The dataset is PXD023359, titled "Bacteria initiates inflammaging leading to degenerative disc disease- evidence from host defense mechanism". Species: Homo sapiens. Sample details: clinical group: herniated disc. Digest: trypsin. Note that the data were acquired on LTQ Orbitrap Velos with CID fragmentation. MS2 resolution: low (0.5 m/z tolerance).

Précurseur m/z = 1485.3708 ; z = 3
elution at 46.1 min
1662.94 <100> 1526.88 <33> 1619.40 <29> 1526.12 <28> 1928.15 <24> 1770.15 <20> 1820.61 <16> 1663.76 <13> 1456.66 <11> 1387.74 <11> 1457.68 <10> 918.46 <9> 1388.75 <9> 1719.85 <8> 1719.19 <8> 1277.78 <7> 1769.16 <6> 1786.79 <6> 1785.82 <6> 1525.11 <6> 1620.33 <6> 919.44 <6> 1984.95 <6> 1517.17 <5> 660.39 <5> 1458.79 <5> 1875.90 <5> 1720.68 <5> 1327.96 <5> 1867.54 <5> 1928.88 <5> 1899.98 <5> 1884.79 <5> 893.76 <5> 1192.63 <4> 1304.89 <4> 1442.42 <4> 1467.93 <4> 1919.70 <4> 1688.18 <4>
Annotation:
1785.82,y_16+
1442.42,y_25++
1526.12,y_27++ +AP
1619.40,y_28++ +W
1662.94,y_29++ +S
1719.19,y_30++ +I
1770.15,y_31++ +T
1820.61,y_32++ +T
1884.79,y_33++ +Q
1928.15,y_34++ +S
1517.17,y_27-H2O++
1456.66,b_14-H2O+
1457.68,b_14-H2O+ 13C
1786.79,y_16+ 13C
Likeliest peptide: TGQEALSQTTISWAPFQ[+0.9840]DTSEYIISC[+57.0215]HPVGTDEEPLQ[+0.9840]STK - 0.45